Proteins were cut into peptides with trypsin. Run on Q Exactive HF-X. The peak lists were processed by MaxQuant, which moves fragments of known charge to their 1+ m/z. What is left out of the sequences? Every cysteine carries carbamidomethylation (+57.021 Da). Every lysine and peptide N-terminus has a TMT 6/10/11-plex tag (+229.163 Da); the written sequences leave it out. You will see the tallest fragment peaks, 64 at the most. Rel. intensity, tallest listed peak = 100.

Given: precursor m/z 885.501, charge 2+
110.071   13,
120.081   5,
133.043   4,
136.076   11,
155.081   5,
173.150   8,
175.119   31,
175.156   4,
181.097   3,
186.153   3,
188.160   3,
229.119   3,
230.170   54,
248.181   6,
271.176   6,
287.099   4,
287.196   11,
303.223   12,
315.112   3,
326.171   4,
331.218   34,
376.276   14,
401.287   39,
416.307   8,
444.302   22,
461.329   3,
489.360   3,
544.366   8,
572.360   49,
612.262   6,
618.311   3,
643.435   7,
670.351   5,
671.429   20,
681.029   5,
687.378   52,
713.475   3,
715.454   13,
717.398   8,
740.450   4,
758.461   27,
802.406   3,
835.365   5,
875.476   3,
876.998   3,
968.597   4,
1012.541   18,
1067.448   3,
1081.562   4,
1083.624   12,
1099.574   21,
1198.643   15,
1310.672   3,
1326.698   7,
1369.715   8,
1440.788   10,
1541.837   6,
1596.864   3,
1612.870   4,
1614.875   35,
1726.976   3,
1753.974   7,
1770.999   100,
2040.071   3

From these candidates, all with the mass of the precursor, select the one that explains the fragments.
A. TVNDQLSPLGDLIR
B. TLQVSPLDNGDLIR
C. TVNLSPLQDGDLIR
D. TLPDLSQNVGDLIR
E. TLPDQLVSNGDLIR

Choose B, TLQVSPLDNGDLIR. In terms of matched b and y ions, the counts are 4 for A, 16 for B, 4 for C, 6 for D and 8 for E.

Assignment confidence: 0.99
Matched peaks:
175.119: y1
229.119: LD internal
230.170: cleaved tag
271.176: y2-NH3
287.099: DNG internal
303.223: a1
326.171: PLD internal
331.218: b1
401.287: y3
416.307: a2
444.302: b2
544.366: a3
572.360: b3
612.262: PLDNGD internal
643.435: a4
670.351: y6-NH3
671.429: b4
687.378: y6
740.450: b5-H2O
758.461: b5
802.406: y7
968.597: b7
1012.541: y9
1081.562: y10-H2O
1083.624: b8
1099.574: y10
1198.643: y11
1326.698: y12
1369.715: b11